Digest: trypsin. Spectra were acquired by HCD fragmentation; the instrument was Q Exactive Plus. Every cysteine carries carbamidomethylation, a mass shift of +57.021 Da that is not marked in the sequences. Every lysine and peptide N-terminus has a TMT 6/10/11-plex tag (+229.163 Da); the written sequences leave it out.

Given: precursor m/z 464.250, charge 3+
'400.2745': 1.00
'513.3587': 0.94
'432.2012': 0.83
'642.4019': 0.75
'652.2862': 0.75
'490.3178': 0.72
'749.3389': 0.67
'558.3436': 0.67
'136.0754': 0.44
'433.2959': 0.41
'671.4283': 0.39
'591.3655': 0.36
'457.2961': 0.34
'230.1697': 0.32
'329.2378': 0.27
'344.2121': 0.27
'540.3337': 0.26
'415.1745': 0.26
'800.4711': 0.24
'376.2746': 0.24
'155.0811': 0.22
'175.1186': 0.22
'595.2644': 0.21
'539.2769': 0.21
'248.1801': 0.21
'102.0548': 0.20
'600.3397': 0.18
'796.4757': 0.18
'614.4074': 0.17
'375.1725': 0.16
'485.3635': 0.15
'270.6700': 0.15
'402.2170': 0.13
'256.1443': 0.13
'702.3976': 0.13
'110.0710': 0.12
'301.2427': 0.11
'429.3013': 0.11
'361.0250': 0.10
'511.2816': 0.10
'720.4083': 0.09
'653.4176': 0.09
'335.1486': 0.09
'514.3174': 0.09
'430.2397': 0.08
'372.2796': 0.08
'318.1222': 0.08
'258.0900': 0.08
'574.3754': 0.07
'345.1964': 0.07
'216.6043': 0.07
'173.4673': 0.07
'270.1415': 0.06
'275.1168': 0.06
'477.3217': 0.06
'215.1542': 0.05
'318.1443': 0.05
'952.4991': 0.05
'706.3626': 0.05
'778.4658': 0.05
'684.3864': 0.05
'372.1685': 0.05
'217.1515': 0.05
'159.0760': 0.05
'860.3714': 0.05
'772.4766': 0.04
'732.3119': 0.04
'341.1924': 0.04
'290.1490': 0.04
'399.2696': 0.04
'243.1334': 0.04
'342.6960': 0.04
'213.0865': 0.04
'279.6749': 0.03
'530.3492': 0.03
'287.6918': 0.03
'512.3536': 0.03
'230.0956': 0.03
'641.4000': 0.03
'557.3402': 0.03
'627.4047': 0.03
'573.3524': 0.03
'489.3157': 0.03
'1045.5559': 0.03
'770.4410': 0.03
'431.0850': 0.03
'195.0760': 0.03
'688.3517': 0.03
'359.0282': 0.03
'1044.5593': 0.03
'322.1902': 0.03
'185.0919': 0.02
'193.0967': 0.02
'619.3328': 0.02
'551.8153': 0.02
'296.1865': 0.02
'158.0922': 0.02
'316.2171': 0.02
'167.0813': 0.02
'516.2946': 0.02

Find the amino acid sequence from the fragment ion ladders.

The uncharged mass of the precursor at m/z 464.250 (3+) is 1389.728 Da.

y ions: C-terminus first, starting mass water plus a proton (19.018):
y1 175.1186: +156.1008 = R
y2 335.1486: +160.0300 = C(+57.02)
y3 432.2012: +97.0526 = P
y4 595.2644: +163.0632 = Y
y5 652.2862: +57.0218 = G
y6 749.3389: +97.0527 = P
From the last y ion up to MH+: 641.40 = a gap, left open

b series | from N-terminus | start H+ (1.007):
b1 329.2378: +328.2305 = V with the terminal +229.16
b2 400.2745: +71.0367 = A
b3 513.3587: +113.0842 = L/I
b4 642.4019: +129.0432 = E
b6 796.4757: +154.0738 = a gap that may be G + P (this step gives no order)

The matching sequence is VALEPGYPCR, which has a calculated mass of 1389.728 Da. The ladders do not distinguish L from I.

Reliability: 99%
Fragment annotation: 175.1186 [y_1], 335.1486 [y_2], 432.2012 [y_3], 216.6043 [y_3²⁺], 595.2644 [y_4], 652.2862 [y_5], 749.3389 [y_6], 375.1725 [y_6²⁺], 329.2378 [b_1], 400.2745 [b_2], 513.3587 [b_3], 642.4019 [b_4], 796.4757 [b_6], 158.0922 [y_1-NH3], 318.1222 [y_2-NH3], 415.1745 [y_3-NH3], 732.3119 [y_6-NH3], 860.3714 [y_7-H2O], 778.4658 [b_6-H2O], 301.2427 [a_1], 372.2796 [a_2], 485.3635 [a_3], 614.4074 [a_4], 155.0811 [internal PG], 230.0956 [internal PC-CO], 243.1334 [internal LE], 258.0900 [internal PC], 318.1443 [internal PGY], 102.0548 [imm. E], 136.0754 [imm. Y], 230.1697 [cleaved tag]
Likely also present: NITLETGGK, charge 3, m/z 464.28; its peaks: 376.2746 [y_1], 433.2959 [y_2], 457.2961 [b_2], 490.3178 [y_3], 558.3436 [b_3], 591.3655 [y_4], 671.4283 [b_4], 720.4083 [y_5], 800.4711 [b_5]